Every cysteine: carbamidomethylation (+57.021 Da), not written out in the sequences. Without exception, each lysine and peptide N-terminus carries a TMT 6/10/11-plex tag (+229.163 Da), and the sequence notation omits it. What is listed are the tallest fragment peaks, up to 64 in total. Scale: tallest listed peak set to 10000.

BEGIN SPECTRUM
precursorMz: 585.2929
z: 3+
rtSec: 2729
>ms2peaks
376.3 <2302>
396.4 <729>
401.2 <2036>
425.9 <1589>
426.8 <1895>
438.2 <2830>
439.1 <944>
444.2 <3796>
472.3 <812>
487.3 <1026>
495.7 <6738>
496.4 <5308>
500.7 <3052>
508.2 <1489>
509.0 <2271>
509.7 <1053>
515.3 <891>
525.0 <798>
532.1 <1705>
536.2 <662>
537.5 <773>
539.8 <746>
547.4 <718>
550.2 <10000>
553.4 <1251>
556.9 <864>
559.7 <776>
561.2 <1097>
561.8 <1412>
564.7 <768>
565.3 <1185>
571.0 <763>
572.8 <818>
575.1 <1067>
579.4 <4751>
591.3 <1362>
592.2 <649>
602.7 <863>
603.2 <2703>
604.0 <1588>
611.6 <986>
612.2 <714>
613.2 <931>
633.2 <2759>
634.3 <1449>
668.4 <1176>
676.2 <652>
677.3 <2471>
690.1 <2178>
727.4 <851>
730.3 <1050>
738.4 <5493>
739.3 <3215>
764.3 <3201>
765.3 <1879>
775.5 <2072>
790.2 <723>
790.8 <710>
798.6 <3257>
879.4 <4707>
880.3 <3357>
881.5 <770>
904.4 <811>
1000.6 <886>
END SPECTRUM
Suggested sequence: TIFFHDMTMPER, firm
Mods: only the fixed ones
Chemical formula: C76[13C]4H121N18[15N]O21S2
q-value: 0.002
Source protein: Thymidine phosphorylase (deoA, Q8XB35)
Protein's organism: Escherichia coli
Specificity: one end was not made by the enzyme
Annotation: y3 at 401.2, y5 at 633.2, y6 at 764.3, y7 at 879.4, y8²⁺ at 509.0, b2 at 444.2, b3 at 591.3, b4 at 738.4, b5²⁺ at 438.2, b6²⁺ at 495.7, b7²⁺ at 561.2, b8²⁺ at 612.2, b9²⁺ at 677.3, b11²⁺ at 790.2, b8-H2O²⁺ at 602.7, b9-H2O²⁺ at 668.4, prec-H2O³⁺ at 579.4, b3 M+1 at 592.2, y5 M+1 at 634.3, b4 M+1 at 739.3, y6 M+1 at 765.3, y7 M+1 at 880.3

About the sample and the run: Species of origin: Escherichia coli. Sample details: strain: DH5-alpha; material: cell lysate digest; medium: LB broth. The proteins had been digested by trypsin. Peptides were fragmented with CID and the spectra were recorded on Orbitrap Fusion. Low-resolution MS/MS; allow 0.5 m/z on fragment masses.